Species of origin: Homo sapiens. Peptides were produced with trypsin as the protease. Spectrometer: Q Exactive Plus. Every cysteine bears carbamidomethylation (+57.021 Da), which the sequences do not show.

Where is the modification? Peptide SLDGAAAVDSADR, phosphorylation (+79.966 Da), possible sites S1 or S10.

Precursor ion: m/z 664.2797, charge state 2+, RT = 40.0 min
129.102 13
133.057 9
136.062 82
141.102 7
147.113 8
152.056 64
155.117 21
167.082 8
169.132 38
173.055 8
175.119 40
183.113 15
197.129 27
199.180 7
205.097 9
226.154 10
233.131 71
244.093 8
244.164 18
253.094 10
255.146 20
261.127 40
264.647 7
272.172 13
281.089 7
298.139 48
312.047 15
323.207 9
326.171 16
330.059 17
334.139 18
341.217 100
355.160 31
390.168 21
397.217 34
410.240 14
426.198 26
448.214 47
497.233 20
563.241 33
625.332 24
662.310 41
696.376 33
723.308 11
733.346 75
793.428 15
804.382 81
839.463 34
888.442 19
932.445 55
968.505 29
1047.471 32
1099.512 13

The site that agrees with y7 at 733.346, y8 at 804.382 and y10 at 932.445 is S1 and not S10. S1 bears the modification, and the peptide is S[Phospho]LDGAAAVDSADR.

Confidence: 99%
Fragment annotation: [(175.119, "y1 +R"), (448.214, "y4 +SAD"), (563.241, "y5 +D"), (662.310, "y6 +V"), (733.346, "y7 +A"), (804.382, "y8 +A"), (932.445, "y10 +GA"), (1047.471, "y11 +D"), (281.089, "b2 +S[Phospho]L"), (183.113, "b2-H3PO4"), (298.139, "b3-H3PO4"), (355.160, "b4-H3PO4"), (426.198, "b5-H3PO4"), (497.233, "b6-H3PO4"), (253.094, "a2"), (244.093, "internal DGA")]